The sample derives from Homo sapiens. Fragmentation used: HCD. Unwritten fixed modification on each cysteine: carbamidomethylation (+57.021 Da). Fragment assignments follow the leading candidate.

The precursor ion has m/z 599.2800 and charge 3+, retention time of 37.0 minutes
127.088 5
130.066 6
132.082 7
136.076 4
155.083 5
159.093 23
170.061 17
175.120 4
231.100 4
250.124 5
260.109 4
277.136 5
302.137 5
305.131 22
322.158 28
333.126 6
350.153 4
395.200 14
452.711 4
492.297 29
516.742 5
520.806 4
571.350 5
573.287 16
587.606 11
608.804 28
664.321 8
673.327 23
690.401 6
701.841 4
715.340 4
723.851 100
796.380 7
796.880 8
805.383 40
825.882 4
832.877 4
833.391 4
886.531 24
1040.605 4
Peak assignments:
175.120: y1
395.200: y6++
452.711: y7++
516.742: y8++
573.287: y9++
608.804: y10++
673.327: y11++
723.851: y12++
805.383: y13++
350.153: b2
664.321: y11-H2O++
715.340: y12-NH3++
796.380: y13-H2O++
322.158: a2
231.100: int. TE
302.137: int. TEA
136.076: immonium Y
159.093: immonium W
796.880: y13-H2O++ iso1
Leading candidate: WYTEALQDEEERAR
How sure: 0.90
Precursor mass error: +0.5 ppm
Source protein: Melanoma-associated antigen B10 (MAGEB10, Q96LZ2)
Taxon: Homo sapiens
Order not shown by the fragments: E9-A13